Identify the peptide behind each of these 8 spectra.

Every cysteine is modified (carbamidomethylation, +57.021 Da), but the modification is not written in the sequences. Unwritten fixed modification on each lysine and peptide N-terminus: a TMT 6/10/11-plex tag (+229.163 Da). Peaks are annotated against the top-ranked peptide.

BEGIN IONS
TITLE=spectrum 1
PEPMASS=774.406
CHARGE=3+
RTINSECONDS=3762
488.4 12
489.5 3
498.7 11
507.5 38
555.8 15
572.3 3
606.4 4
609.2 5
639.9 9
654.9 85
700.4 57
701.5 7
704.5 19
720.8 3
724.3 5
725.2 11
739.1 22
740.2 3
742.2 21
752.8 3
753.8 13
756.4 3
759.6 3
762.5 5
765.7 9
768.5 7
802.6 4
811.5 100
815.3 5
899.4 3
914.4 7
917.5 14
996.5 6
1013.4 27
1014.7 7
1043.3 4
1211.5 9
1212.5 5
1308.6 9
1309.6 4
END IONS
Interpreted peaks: y4 (488.4); y6 (700.4); y7 (815.3); y8 (914.4); y9 (1043.3); y11 (1211.5); y11^2+ (606.4); y12 (1308.6); y12^2+ (654.9); b5 (725.2); b7 (899.4); b8 (1013.4); b8^2+ (507.5); b9^2+ (555.8); b11^2+ (639.9); b12^2+ (704.5); b13^2+ (753.8); b14^2+ (811.5); b16^2+ (917.5); b8-17 (996.5); precursor-18^3+ (768.5); y4 iso1 (489.5); y6 iso1 (701.5); y11 iso1 (1212.5); y12 iso1 (1309.6)
Possible identities:
1. RGNPASSNPPAEVDPDTVLR: fairly confident
Molecular formula: C95[13C]4H162N29[15N]O34 | Backbone bonds with an ion: 9 of 19 | From protein: Polymerase delta-interacting protein 3 (Poldip3, Q8BG81) | Protein positions: 380-399 | Taxon: Mus musculus

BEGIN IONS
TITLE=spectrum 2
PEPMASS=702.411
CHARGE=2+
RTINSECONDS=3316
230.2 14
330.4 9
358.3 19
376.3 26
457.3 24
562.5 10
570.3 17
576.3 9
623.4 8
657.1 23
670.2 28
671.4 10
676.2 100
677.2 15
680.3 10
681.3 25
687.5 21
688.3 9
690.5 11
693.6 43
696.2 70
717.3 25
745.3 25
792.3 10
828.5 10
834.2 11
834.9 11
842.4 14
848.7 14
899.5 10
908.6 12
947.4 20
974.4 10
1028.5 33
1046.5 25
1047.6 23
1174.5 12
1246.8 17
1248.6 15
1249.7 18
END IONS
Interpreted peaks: y1 (376.3); y3 (576.3); y5 (834.2); y6 (947.4); y7 (1046.5); b1 (358.3); b2 (457.3); b3 (570.3); b5 (828.5); b6 (899.5); b7 (1028.5); b4-18 (681.3); precursor-18^2+ (693.6)
Possible identities:
1. QVIEEAEK: confident
Molecular formula: C56[13C]8H108N12[15N]2O20 | Backbone bonds with an ion: 6 of 7 | From protein: Diacylglycerol kinase eta (Dgkh, D3YXJ0) | Protein positions: 627-634 | Taxon: Mus musculus

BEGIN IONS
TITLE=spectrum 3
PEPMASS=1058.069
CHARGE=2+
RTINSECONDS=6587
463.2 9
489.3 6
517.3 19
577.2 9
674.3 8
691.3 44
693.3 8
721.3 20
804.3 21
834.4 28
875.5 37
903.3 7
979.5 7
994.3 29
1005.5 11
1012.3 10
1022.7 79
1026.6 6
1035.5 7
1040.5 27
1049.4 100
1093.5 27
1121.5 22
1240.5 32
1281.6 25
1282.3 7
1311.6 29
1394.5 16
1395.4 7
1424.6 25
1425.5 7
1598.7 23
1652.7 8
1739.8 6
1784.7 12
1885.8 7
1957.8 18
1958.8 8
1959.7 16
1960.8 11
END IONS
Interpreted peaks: y2 (463.2); y3 (577.2); y4 (691.3); y5 (804.3); y6 (875.5); y7 (1022.7); y8 (1121.5); y9 (1281.6); y10 (1394.5); y12 (1598.7); y14 (1784.7); b3 (517.3); b5 (721.3); b6 (834.4); b7 (994.3); b8 (1093.5); b9 (1240.5); b10 (1311.6); b11 (1424.6); b13 (1652.7); b14 (1739.8); y4-17 (674.3); y7-17 (1005.5); a3 (489.3); a5 (693.3); y10 iso1 (1395.4); b11 iso1 (1425.5)
Possible identities:
1. TGEGFLCVFAINNSK: confident
Molecular formula: C89[13C]8H153N21[15N]2O27S | Backbone bonds with an ion: 12 of 14 | From protein: GTPase NRas (Nras, P08556) | Protein positions: 74-88 | Taxon: Mus musculus

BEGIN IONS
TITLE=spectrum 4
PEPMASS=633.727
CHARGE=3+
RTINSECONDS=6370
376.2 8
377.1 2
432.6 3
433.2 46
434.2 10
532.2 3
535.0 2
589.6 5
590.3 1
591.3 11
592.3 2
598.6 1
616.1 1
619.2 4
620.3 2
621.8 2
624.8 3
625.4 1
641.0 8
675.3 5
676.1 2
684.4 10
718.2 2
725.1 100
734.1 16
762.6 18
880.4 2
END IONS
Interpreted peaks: y1 (376.2); y2 (433.2); y3 (532.2); y4 (619.2); y5 (718.2); b8^2+ (591.3); b9^2+ (641.0); b10^2+ (684.4); b11^2+ (734.1); b12^2+ (762.6); b10-18^2+ (675.3); b11-18^2+ (725.1); y1 iso1 (377.1); y2 iso1 (434.2); y4 iso1 (620.3)
Possible identities:
1. LQNILEQIVSVGK: fairly confident
Molecular formula: C80[13C]8H153N19[15N]2O24 | Backbone bonds with an ion: 5 of 12

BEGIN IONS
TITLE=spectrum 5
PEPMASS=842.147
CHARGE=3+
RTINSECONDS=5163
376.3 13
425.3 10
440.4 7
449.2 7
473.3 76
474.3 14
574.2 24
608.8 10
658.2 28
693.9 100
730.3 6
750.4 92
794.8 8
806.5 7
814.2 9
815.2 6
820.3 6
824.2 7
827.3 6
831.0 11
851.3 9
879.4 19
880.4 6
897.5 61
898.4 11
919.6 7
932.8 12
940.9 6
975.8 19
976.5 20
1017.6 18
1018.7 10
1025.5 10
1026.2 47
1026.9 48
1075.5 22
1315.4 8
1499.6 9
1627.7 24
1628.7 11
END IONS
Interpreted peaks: y1 (376.3); y2 (473.3); y3 (574.2); y6 (897.5); y6^2+ (449.2); y7 (1025.5); b10^2+ (608.8); b11 (1315.4); b11^2+ (658.2); b12^2+ (693.9); b13 (1499.6); b13^2+ (750.4); b14 (1627.7); b14^2+ (814.2); b16^2+ (919.6); b17^2+ (976.5); b18^2+ (1026.9); b19^2+ (1075.5); y6-18 (879.4); b18-18^2+ (1017.6); y2 iso1 (474.3); y6 iso1 (898.4); b14 iso1 (1628.7)
Possible identities:
1. APSGVSETEEVALQPLLTPK: fairly confident
Molecular formula: C107[13C]8H192N24[15N]2O36 | Backbone bonds with an ion: 9 of 19 | From protein: Palmitoyltransferase ZDHHC5 (Zdhhc5, Q8VDZ4) | Protein positions: 642-661 | Taxon: Mus musculus

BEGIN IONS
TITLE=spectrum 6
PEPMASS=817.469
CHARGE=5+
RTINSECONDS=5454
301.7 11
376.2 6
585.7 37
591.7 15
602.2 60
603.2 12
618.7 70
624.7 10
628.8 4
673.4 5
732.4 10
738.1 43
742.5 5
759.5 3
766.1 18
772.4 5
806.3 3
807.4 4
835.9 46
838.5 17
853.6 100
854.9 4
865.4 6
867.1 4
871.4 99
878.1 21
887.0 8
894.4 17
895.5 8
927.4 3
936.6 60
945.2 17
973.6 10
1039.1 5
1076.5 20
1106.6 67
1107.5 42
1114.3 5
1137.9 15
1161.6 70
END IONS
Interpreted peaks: y1 (376.2); y3 (602.2); y3^2+ (301.7); y4 (673.4); y9^2+ (618.7); y14^2+ (894.4); y15^2+ (945.2); y18^2+ (1106.6); y18^3+ (738.1); b11^2+ (772.4); b13^2+ (887.0); b14^2+ (936.6); b26^3+ (1076.5); b28^3+ (1137.9); b29^3+ (1161.6); b13-18^2+ (878.1); y3 iso1 (603.2)
Possible identities:
1. GAKPPSVEDGFQTVPLITPLEVNHLQLAAPEK: fairly confident
Molecular formula: C178[13C]12H307N42[15N]3O53 | Backbone bonds with an ion: 10 of 31 | From protein: Neuronal vesicle trafficking-associated protein 2 (Nsg2, P47759) | Protein positions: 12-43 | Taxon: Mus musculus

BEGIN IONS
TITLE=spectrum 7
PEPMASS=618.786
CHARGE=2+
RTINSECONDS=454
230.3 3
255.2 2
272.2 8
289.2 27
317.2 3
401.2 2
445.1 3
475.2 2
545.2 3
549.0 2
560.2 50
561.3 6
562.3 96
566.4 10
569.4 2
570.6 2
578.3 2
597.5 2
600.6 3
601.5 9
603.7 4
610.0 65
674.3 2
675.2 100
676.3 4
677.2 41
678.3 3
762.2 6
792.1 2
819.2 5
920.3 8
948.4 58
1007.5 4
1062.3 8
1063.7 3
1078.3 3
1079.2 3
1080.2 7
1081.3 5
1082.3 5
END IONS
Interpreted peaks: y5 (562.3); y6 (677.2); y7 (792.1); y8 (920.3); b1 (317.2); b2 (445.1); b3 (560.2); b4 (675.2); b5 (762.2); b6 (819.2); b7 (948.4); b8 (1062.3); y5-17 (545.2); a1 or y2 (289.2); precursor-18^2+ (610.0); b3 iso1 (561.3); b4 iso1 (676.3); y6 iso1 (678.3)
Possible identities:
1. SQDDSGENR: confident
Molecular formula: C44[13C]4H78N15[15N]O22 | Backbone bonds with an ion: 8 of 8 | From protein: RNA-binding protein 10 (Rbm10, Q99KG3) | Protein positions: 22-30 | Taxon: Mus musculus

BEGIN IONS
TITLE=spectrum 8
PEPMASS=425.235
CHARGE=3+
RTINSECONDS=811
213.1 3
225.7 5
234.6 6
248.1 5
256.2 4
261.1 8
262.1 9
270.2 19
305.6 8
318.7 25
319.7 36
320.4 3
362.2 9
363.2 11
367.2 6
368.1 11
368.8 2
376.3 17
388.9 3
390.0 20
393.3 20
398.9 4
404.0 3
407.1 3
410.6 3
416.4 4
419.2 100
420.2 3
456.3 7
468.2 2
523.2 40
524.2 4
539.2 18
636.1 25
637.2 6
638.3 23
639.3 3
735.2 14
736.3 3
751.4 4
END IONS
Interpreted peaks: y2 (262.1); y3 (363.2); y4 (523.2); y5 (636.1); y5^2+ (318.7); y6 (735.2); y6^2+ (368.1); b2 (468.2); b2^2+ (234.6); b3 (539.2); b3^2+ (270.2); b4 (638.3); b4^2+ (319.7); b5 (751.4); b5^2+ (376.3); b6^2+ (456.3); precursor-18^3+ (419.2); y4 iso1 (524.2); y5 iso1 (637.2); b4 iso1 (639.3); y6 iso1 (736.3)
Possible identities:
1. HTAVICTSR: confident
Molecular formula: C50[13C]4H93N16[15N]O16S | Backbone bonds with an ion: 6 of 8 | From protein: Trafficking protein particle complex 8 (Trappc8, A0A286YCX6) | Protein positions: 1069-1077 | Taxon: Mus musculus

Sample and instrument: Species of origin: Mus musculus. Proteolytic enzyme: trypsin. Fragmentation mode: CID. MS2 resolution: low (0.5 m/z tolerance).